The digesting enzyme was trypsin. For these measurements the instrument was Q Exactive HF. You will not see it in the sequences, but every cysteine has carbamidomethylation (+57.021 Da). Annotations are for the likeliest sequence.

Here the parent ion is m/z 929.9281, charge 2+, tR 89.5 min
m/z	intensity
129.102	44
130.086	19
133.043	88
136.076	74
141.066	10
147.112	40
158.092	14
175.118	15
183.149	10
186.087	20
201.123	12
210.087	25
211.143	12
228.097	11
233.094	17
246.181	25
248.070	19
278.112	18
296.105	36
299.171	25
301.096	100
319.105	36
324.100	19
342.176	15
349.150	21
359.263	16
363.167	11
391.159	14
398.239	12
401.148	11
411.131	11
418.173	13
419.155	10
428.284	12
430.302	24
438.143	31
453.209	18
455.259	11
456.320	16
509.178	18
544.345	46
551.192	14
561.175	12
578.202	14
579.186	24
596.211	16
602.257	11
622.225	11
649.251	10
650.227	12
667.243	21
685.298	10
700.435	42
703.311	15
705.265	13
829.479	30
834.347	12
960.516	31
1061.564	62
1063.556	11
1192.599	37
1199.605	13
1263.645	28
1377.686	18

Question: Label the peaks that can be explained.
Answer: 147.112 y(1); 246.181 y(2); 359.263 y(3); 430.302 y(4); 544.345 y(5); 700.435 y(7); 829.479 y(8); 960.516 y(9); 1061.564 y(10); 1192.599 y(11); 1263.645 y(12); 1377.686 y(13); 319.105 b(3); 596.211 b(5); 667.243 b(6); 129.102 y(1)-H2O; 130.086 y(1)-NH3; 141.066 b(2)-H2O; 301.096 b(3)-H2O; 578.202 b(5)-H2O; 579.186 b(5)-NH3; 650.227 b(6)-NH3; 158.092 int. NA-CO; 186.087 int. NA; 233.094 int. MT; 248.070 int. SC; 278.112 int. YN; 296.105 int. CY-CO; 299.171 int. NAL; 324.100 int. CY; 342.176 int. GVNA; 349.150 int. YNA; 398.239 int. VNAL; 411.131 int. SCY; 418.173 int. NAMT; 438.143 int. CYN; 509.178 int. CYNA; 133.043 C(cam) immonium; 136.076 Y immonium

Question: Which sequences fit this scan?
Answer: ASCYNAMTMEGVNALVK (99%)

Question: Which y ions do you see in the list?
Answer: y1, y2, y3, y4, y5, y7, y8, y9, y10, y11, y12 and y13.

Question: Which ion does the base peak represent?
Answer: What appears at m/z 301.096 is b(3)-H2O, namely the first 3 residues (ASC), charge 1+ after loss of water.

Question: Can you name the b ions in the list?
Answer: b3, b5 and b6.